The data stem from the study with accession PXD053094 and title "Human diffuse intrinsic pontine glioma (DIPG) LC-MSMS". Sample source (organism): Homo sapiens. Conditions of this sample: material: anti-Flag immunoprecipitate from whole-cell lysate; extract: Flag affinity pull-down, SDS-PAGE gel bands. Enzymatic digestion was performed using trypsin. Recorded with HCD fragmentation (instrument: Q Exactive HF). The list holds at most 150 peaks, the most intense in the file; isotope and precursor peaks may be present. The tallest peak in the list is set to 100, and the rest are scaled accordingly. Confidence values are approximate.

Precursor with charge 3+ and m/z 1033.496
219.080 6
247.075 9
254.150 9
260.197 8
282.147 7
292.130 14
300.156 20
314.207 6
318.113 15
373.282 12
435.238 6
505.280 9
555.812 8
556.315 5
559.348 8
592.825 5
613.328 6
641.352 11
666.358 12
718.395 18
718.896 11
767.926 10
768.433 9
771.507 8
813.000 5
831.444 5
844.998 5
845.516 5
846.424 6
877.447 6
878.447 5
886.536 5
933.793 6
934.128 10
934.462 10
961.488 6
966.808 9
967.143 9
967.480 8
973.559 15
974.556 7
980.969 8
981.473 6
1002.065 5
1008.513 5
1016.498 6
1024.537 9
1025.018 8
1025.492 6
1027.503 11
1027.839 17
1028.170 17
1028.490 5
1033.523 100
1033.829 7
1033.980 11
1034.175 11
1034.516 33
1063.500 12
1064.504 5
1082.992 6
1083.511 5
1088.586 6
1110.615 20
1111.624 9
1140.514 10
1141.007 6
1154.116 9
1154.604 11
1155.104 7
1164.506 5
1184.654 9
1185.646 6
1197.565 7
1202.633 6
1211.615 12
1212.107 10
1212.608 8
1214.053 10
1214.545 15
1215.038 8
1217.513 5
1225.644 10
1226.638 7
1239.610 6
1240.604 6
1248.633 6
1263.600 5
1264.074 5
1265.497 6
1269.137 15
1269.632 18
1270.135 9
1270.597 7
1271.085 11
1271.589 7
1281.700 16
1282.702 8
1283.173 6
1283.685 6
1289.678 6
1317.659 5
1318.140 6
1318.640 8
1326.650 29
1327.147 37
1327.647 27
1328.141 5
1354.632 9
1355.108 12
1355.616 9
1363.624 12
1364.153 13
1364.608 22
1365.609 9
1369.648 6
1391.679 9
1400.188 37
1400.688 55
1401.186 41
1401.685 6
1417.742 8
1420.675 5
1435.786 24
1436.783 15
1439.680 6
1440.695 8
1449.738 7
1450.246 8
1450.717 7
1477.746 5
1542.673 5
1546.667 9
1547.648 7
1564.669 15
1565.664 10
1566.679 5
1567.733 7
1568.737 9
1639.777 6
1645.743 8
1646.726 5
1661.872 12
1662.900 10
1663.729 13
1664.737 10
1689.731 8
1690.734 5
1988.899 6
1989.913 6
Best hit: EAVFDDDMEQLRDVPIDHSDLVADLLK 90%
Modifications: none; Formula: C134H212N34O48S; Explained intensity: 55%; Organism: Homo sapiens
Peak labels:
  1400.688 y24++ isotope
  1401.186 y24++ 2nd isotope
  1400.188 y24++
  1327.147 y23++ isotope
  1326.650 y23++
  1327.647 y23++ 2nd isotope
  1435.786 y13
  1110.615 y10
  300.156 b3
  1269.632 y22++ isotope
  718.395 y13++
  1028.170 precursor-H2O+++ 2nd isotope
  1027.839 precursor-H2O+++ isotope
  1436.783 y13 isotope
  1269.137 y22++
  973.559 y9
  1564.669 b13
  1663.729 b14
  373.282 y3
  1063.500 b18++
  1363.624 b24++
  1211.615 y21++
  1355.108 b24-NH3++
  718.896 y13++ isotope
  1027.503 precursor-H2O+++
  1664.737 b14 isotope
  934.128 y24+++ isotope
  1212.107 y21++ isotope
  1565.664 b13 isotope
  1225.644 y11
  767.926 y14++
  934.462 y24+++ 2nd isotope
  247.075 int DM
  1270.135 y22++ 2nd isotope
  1546.667 b13-H2O
  1354.632 b24-H2O++
  768.433 y14++ isotope
  1111.624 y10 isotope
  1355.616 b24-NH3++ isotope
  1391.679 y24-NH3++
  1154.116 y20++
  260.197 y2
  1212.608 y21++ 2nd isotope
  559.348 y5
  1450.246 y25++ isotope
  1440.695 y25-H2O++
  1318.640 y23-NH3++ isotope
  1645.743 b14-H2O
  771.507 y7
  555.812 y10++
  974.556 y9 isotope
  1226.638 y11 isotope
  1270.597 b22++
  1449.738 y25++
  1547.648 b13-NH3
  282.147 b3-H2O
  1988.899 b17
  933.793 y24+++
  1088.586 y19++
  1401.685 y24++ 3rd isotope
  1202.633 y21-H2O++
  1989.913 b17 isotope
  1318.140 y23-NH3++
  219.080 int DM-CO
  613.328 y11++
  1328.141 y23++ 3rd isotope
  1566.679 b13 2nd isotope
  886.536 y8
  1164.506 b20++
  1646.726 b14-NH3
  556.315 y10++ isotope
  1317.659 y23-H2O++